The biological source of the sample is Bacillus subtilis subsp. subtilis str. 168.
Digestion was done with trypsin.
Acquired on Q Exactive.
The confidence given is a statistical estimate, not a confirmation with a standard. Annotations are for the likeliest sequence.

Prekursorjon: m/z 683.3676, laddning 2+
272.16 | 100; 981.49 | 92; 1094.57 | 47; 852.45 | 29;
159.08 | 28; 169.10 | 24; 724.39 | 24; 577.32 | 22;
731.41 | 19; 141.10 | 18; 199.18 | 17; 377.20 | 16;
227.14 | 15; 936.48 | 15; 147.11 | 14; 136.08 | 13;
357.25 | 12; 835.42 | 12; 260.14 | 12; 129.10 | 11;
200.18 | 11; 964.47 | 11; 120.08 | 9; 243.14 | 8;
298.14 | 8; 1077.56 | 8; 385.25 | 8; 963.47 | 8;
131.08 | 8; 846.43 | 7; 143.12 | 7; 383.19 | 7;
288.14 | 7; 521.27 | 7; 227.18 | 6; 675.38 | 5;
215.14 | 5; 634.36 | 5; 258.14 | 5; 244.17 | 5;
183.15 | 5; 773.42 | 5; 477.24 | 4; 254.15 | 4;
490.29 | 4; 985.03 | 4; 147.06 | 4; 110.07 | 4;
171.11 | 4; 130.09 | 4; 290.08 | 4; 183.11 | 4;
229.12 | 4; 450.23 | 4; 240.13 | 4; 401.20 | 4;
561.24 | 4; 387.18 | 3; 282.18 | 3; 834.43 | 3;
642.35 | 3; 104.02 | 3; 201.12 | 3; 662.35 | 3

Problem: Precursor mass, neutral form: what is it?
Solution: Using (m/z − 1.00728) × 2, the mass is 1364.721 Da.

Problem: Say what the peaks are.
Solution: {"y1": 147.11, "y3": 377.20, "y4": 490.29, "y5": 577.32, "y6": 724.39, "y7": 852.45, "y8": 981.49, "y9": 1094.57, "b2": 159.08, "b3": 272.16, "b4": 385.25, "b6": 642.35, "y1-18": 129.10, "y1-17": 130.09, "y2-18": 258.14, "y7-18": 834.43, "y7-17": 835.42, "y8-18": 963.47, "y8-17": 964.47, "b3-18": 254.15, "a2": 131.08, "a3": 244.17, "a4": 357.25, "internal GL-28": 143.12, "internal GL": 171.11, "internal SL-18": 183.11, "internal LI-28": 199.18, "internal SL": 201.12, "internal LT": 215.14, "internal LI": 227.18, "internal IE": 243.14, "imm. F": 120.08}

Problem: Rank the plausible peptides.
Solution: TGLIEQFSLTEK
Estimated probability: 99%

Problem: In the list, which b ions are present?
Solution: b2, b3, b4 and b6.

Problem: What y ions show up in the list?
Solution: y1, y3, y4, y5, y6, y7, y8 and y9.

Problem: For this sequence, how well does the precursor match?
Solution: Theory gives m/z 683.3666; the error is then +1.4 ppm.

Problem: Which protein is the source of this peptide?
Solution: DNA gyrase subunit A (gyrA, P05653), residues 408 to 419.